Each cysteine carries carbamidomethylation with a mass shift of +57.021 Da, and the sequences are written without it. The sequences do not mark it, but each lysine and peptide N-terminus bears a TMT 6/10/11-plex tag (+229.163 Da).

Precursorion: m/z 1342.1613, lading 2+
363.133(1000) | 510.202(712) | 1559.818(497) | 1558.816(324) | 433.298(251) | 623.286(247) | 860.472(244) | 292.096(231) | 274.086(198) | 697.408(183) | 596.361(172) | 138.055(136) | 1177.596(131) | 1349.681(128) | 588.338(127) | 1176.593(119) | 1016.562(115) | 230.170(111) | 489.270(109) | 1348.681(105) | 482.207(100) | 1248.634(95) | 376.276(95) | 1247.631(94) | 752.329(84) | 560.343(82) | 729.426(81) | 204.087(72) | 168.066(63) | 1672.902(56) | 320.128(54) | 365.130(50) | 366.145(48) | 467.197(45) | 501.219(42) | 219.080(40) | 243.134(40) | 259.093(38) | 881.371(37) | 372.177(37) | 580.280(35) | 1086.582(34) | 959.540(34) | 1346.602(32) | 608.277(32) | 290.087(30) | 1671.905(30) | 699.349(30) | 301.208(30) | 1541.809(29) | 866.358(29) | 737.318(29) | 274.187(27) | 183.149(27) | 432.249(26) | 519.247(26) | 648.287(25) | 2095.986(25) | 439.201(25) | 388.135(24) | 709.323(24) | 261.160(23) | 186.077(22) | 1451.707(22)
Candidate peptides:
  AMGVPMMGLDYSDEIN(+0.98)QVVEVR, likely, 70%
  something unlisted, unlikely, 30%
Observed mass: 2682.308 Da
Fragment ions: 274.187: y2 +VR, 729.426: y6, 1086.582: y9 +EIN(+0.98), 1451.707: y12 +YSD, 2095.986: y18, 301.208: b1 +A, 432.249: b2 +M, 489.270: b3 +G, 588.338: b4 +V, 560.343: a4, 230.170: whole tag

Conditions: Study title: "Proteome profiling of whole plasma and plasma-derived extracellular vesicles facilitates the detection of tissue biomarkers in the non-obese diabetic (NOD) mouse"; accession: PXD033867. The sample analysed here came from Mus musculus. Recorded for this sample: strain: NOD; fraction: HiRIEF fraction 02. Digestion was done with trypsin. Note that the data were acquired on Q Exactive HF with HCD fragmentation.